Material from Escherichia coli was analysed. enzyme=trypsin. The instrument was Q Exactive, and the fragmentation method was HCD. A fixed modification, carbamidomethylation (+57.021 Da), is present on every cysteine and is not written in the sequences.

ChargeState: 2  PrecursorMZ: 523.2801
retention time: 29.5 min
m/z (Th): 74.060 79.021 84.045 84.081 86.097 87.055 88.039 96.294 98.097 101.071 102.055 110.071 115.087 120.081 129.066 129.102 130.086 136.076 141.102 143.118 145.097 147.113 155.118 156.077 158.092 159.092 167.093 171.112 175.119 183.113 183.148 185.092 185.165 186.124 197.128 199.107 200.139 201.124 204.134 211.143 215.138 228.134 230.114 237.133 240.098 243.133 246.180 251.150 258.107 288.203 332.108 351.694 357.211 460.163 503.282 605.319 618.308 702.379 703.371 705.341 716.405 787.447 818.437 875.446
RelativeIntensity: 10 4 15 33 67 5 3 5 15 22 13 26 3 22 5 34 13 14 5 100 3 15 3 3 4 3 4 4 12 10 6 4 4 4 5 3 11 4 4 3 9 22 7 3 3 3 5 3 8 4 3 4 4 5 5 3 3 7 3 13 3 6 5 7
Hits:
1. EITPSTELR (0.99)
PTMs: none; Calculated mass: 1044.5451 Da; Precursor mass error: +0.5 ppm; Matched intensity: 23%; Backbone bonds with an ion: 5 of 8; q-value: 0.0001; Precursor neutral mass: 1044.546 Da
Assigned peaks: {"y1": 175.12, "y2": 288.20, "y5": 605.32, "y6": 702.38, "y6 2+": 351.69, "b2": 243.13, "y1-NH3": 158.09, "a1": 102.06, "a2": 215.14, "immonium T": 74.06, "immonium E-H2O": 84.05, "immonium L/I": 86.10}